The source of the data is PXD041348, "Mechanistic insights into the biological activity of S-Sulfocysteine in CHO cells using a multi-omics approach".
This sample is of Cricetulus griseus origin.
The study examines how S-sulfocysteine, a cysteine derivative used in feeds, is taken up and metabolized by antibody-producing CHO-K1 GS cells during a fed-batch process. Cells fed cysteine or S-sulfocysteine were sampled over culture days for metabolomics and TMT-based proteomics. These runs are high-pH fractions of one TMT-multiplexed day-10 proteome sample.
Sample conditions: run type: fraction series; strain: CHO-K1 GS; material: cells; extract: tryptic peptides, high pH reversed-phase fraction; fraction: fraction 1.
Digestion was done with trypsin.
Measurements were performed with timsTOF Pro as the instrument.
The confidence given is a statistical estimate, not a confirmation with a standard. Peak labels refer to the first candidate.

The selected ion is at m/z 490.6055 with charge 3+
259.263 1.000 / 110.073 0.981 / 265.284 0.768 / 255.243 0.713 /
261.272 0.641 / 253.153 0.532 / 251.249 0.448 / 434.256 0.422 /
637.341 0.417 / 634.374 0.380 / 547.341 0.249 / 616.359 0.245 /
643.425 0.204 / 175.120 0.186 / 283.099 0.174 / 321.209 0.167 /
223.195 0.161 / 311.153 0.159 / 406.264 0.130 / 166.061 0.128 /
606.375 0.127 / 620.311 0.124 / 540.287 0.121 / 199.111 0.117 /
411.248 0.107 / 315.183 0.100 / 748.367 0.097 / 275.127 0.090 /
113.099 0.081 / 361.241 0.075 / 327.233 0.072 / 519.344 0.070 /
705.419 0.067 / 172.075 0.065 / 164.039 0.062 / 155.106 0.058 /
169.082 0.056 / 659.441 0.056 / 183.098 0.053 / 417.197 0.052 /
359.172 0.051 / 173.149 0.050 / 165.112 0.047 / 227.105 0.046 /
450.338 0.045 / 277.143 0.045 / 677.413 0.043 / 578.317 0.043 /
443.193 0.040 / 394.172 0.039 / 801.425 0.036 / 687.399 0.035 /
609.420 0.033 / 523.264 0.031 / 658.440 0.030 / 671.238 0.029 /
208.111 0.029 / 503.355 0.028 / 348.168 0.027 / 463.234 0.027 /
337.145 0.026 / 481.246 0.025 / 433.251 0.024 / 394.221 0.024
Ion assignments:
y1: 175.12
y3: 411.25
y4: 540.29
y5: 637.34
b1: 434.26
b2: 547.34
b3: 634.37
b4: 705.42
y3-NH3: 394.22
y4-NH3: 523.26
y5-NH3: 620.31
y6-NH3: 748.37
b3-H2O: 616.36
b4-H2O: 687.40
a1: 406.26
a2: 519.34
a3: 606.38
a4: 677.41
int(PEVH): 463.23
immonium H: 110.07
Proposed peptide: [+304.2071]-ELSAQPEVHR
Probability correct: 0.99
Matched intensity: 37% | Bond coverage: 8 of 9 | Observed mass: 1468.795 Da | Order not fixed by the main ion series: V8-H9